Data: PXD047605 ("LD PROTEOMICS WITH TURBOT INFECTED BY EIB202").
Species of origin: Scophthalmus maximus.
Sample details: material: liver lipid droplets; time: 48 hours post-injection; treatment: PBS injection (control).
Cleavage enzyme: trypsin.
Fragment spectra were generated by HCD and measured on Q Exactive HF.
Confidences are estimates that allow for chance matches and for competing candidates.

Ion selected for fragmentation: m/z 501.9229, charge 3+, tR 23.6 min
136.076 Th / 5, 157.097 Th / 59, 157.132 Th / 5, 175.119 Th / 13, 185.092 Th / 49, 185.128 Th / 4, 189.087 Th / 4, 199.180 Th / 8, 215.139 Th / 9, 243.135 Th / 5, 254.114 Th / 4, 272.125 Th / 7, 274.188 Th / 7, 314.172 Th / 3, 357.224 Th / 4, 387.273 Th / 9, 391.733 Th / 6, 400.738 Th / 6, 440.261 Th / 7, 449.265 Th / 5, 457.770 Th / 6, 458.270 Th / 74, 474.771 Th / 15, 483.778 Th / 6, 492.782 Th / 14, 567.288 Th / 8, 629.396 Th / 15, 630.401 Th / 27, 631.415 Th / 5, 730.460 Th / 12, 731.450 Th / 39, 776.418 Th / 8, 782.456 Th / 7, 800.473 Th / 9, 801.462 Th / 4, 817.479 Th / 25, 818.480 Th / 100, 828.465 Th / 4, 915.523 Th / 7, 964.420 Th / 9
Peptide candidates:
  IEAIISM[+15.9949]YPEGHK (90%)
Precursor error: +2.0 ppm | Share of listed intensity explained: 6% | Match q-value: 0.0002 | Observed mass: 1502.747 Da
Assigned peaks:
136.076 Th / 5 immonium Y, 157.097 Th / 59 ?, 157.132 Th / 5 ?, 175.119 Th / 13 ?, 185.092 Th / 49 ?, 185.128 Th / 4 ?, 189.087 Th / 4 ?, 199.180 Th / 8 ?, 215.139 Th / 9 a2+, 243.135 Th / 5 b2+, 254.114 Th / 4 ?, 272.125 Th / 7 ?, 274.188 Th / 7 ?, 314.172 Th / 3 b3+, 357.224 Th / 4 ?, 387.273 Th / 9 ?, 391.733 Th / 6 ?, 400.738 Th / 6 ?, 440.261 Th / 7 ?, 449.265 Th / 5 ?, 457.770 Th / 6 ?, 458.270 Th / 74 ?, 474.771 Th / 15 ?, 483.778 Th / 6 ?, 492.782 Th / 14 ?, 567.288 Th / 8 y5+, 629.396 Th / 15 ?, 630.401 Th / 27 ?, 631.415 Th / 5 ?, 730.460 Th / 12 ?, 731.450 Th / 39 ?, 776.418 Th / 8 ?, 782.456 Th / 7 ?, 800.473 Th / 9 ?, 801.462 Th / 4 ?, 817.479 Th / 25 ?, 818.480 Th / 100 ?, 828.465 Th / 4 ?, 915.523 Th / 7 ?, 964.420 Th / 9 y8+
Likely also present: SPSTELLVR (2+, m/z 501.29): y1+ 175.119, b2+ 185.092, b3+ 272.125, y2+ 274.188, y3+ 387.273, y5+ 629.396, y7+ 817.479